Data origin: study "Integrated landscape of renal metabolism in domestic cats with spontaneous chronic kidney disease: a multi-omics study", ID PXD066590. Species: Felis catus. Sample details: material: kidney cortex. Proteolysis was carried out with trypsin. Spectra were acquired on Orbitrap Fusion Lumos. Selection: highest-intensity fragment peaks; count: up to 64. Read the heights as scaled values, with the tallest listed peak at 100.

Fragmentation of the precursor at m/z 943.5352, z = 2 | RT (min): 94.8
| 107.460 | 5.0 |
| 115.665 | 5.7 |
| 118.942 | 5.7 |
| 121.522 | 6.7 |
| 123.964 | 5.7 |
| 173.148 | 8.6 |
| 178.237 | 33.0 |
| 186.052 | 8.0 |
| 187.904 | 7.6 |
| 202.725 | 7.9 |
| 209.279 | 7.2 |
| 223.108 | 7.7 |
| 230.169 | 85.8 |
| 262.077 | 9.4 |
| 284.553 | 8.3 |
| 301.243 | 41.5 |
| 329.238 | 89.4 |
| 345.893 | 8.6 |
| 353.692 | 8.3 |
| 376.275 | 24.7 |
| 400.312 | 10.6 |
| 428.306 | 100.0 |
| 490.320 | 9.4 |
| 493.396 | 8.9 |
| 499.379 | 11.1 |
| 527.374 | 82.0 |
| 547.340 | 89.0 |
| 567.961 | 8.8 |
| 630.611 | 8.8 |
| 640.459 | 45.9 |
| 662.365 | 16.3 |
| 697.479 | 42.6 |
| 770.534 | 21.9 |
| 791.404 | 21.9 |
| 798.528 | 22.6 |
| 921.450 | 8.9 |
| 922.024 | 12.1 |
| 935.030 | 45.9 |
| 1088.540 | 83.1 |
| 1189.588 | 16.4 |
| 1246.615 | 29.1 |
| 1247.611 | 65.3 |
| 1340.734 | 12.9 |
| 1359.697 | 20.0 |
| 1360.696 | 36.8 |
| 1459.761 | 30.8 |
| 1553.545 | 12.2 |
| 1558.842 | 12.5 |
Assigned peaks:
y1 376.275
y3 490.320
y4 547.340
y5 662.365
y6 791.404
y9 1088.540
y10 1189.588
y11 1246.615
y12 1359.697
b1 329.238
b2 428.306
b3 527.374
b4 640.459
b5 697.479
b6 798.528
a1 301.243
a2 400.312
a3 499.379
a6 770.534
tag ion 230.169
Peptide: (+229.16)-VVVLGTPAEEDGGGK(+229.16)
Match probability: 99%
PTMs: a TMT 6/10/11-plex tag on the N-terminus and a TMT 6/10/11-plex tag on K15; Calculated monoisotopic mass: 1885.0562 Da; Mass error: -0.2 ppm; Share of listed intensity explained: 68%; Bonds covered: 11 of 14; Species: Felis catus; Measured neutral mass: 1885.056 Da; Stretches of unproven order: P7-E9